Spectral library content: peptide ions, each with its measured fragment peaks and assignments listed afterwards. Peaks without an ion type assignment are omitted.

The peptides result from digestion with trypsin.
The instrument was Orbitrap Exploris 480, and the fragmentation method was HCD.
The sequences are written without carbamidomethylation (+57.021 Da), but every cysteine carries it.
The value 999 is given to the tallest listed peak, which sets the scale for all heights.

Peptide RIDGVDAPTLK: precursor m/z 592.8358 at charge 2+
129.102 781 y1-H2O
130.086 339 y1-NH3
147.113 999 y1
260.196 323 y2
385.220 165 b3
458.299 136 y4
529.336 344 y5
656.335 716 b6
727.372 527 b7
907.459 181 b9-H2O
925.469 459 b9
1010.561 164 y10-H2O
1038.557 270 b10
Conf.: 99%

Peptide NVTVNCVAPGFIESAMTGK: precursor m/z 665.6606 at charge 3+
102.055 150 imm E
120.081 746 imm F
129.102 322 y1-H2O
147.113 205 y1
186.124 713 a2
187.107 141 y2-NH3
214.118 344 b2
302.151 169 PGF internal
305.182 143 y3
315.167 169 b3
569.286 513 y11 2+
594.291 318 y6
688.309 314 b6
723.333 444 y7
836.415 514 y8
841.390 137 b8-NH3
858.412 132 b8
983.481 188 y9
1040.504 260 y10
1137.558 999 y11
1208.601 262 y12
Conf.: 99%

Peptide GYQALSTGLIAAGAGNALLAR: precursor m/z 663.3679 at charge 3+
101.071 363 imm Q
115.087 73 AA-CO internal
129.066 87 AG internal
136.076 230 imm Y
143.081 61 AA internal
157.134 60 AL-CO internal
171.113 69 GL internal
175.119 192 y1
185.129 79 AL internal
193.097 316 a2
200.103 134 QA internal
201.123 76 LS internal
221.091 151 b2
246.156 153 y2
313.188 62 QAL internal
349.150 281 b3
359.191 78 LSTG internal
359.241 151 y3
420.188 244 b4
505.274 65 a5
533.277 113 b5
543.355 68 y5
657.408 156 y6
714.426 623 y7
778.372 62 b8
785.461 223 y8
842.483 999 y9
891.459 154 b9
913.524 574 y10
984.560 515 y11
1097.642 117 y12
Conf.: 99%

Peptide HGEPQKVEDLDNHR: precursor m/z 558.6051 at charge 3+
102.055 100 imm E
110.071 999 imm H
175.119 284 y1
195.088 302 b2
312.173 137 y2
324.131 473 b3
388.705 257 b7 2+
426.222 262 y3
453.222 118 b8 2+
541.249 281 y4
549.241 670 b5
654.332 294 y5
675.832 147 y11 2+
677.339 290 b6
768.866 166 y13 2+
769.364 475 y6
898.403 922 y7
997.468 442 y8
Conf.: 99%

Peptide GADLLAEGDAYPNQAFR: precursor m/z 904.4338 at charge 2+
129.066 49 b2
136.076 38 imm Y
175.119 86 y1
185.129 35 LA internal
199.181 43 LL-CO internal
201.123 42 DL-CO internal
227.176 67 LL internal
229.119 57 DL internal
244.093 398 b3
322.185 65 y2
329.182 282 a4
342.205 40 DLL internal
357.177 444 b4
393.224 75 y3
413.241 33 ADLL internal
442.267 193 a5
470.260 226 b5
513.304 78 a6
521.284 37 y4
523.288 45 b6-H2O
541.300 141 b6
642.346 43 a7
652.333 34 b7-H2O
670.343 92 b7
715.352 55 y6-NH3
732.379 999 y6
842.395 39 b9
895.440 384 y7
913.425 53 b10
966.477 326 y8
1076.492 34 b11
1081.507 179 y9
1138.528 819 y10
1249.557 52 y11-H2O
1267.569 517 y11
1338.608 788 y12
1451.692 168 y13
Conf.: 99%